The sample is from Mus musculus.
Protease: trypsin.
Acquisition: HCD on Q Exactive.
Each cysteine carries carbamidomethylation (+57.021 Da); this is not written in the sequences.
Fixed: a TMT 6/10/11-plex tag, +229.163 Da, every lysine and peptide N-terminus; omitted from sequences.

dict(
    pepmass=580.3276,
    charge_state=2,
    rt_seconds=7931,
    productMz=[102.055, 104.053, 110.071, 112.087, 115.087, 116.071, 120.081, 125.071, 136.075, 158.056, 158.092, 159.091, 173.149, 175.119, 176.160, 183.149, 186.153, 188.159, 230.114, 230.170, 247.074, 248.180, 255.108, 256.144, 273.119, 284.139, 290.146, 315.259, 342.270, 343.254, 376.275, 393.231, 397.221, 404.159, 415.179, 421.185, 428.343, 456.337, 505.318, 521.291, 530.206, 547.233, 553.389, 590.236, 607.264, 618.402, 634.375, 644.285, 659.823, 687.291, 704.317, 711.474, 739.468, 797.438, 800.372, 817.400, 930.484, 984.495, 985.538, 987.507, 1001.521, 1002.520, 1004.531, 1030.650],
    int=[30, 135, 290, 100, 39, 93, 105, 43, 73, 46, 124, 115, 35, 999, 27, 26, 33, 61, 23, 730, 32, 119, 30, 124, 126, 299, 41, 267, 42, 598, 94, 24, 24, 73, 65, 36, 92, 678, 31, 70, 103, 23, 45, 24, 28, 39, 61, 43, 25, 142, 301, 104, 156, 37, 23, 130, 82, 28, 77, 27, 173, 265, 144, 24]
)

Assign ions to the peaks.
175.12,y1
230.17,whole tag
456.34,b2
343.25,b1
704.32,y5
284.14,int(PW)
315.26,a1
739.47,b4
687.29,y5-NH3
104.05,imm M
817.40,y6
273.12,y2-NH3
256.14,int(PW-CO)
158.09,y1-NH3
159.09,imm W
711.47,a4
530.21,int(PWMD)
112.09,imm R-NH3
428.34,a2
985.54,b6
404.16,y3-NH3
415.18,int(PWM)
553.39,b3
290.15,y2
421.19,y3
247.07,int(MD)
607.26,y4
397.22,int(LPW)
590.24,y4-NH3
800.37,y6-NH3

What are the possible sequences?
LLPWMDR (99%)